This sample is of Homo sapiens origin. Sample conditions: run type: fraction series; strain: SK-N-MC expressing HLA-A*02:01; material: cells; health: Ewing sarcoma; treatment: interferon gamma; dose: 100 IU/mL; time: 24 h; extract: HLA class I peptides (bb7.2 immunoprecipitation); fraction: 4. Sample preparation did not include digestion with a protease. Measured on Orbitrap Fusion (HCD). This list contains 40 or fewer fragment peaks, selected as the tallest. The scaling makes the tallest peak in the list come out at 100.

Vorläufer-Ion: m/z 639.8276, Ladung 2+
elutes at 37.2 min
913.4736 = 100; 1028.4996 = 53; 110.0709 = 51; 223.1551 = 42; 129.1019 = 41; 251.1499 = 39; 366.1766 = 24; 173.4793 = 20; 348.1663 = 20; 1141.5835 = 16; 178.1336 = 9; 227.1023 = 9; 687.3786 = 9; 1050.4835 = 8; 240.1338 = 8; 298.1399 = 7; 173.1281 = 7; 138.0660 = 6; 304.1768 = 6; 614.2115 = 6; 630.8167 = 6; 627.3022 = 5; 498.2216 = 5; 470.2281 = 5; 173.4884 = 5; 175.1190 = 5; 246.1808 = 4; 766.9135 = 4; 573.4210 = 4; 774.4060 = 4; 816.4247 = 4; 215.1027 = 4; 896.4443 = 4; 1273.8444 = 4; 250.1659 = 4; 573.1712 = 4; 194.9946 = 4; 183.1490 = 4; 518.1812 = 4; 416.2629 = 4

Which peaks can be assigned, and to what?
y1 +R: 175.1190
y3 +QI: 416.2629
y6 +AAE: 687.3786
y7 +E: 816.4247
y8 +P: 913.4736
y9 +D: 1028.4996
y10 +L: 1141.5835
b2 +HL: 251.1499
b3 +D: 366.1766
y8-NH3: 896.4443
b3-H2O: 348.1663
a2: 223.1551
precursor-H2O^2: 630.8167
internal PE: 227.1023
internal PEA: 298.1399
internal PEAAE: 498.2216
H immonium: 110.0709

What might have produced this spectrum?
HLDPEAAEQIR - 0.99

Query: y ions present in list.
y1, y3, y6, y7, y8, y9 and y10.

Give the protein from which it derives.
Protein phosphatase 1 regulatory subunit 1A (PPP1R1A, Q13522), residues 20 to 30.

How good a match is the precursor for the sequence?
Taking 639.8255 as the calculated m/z, the error equals +3.3 ppm.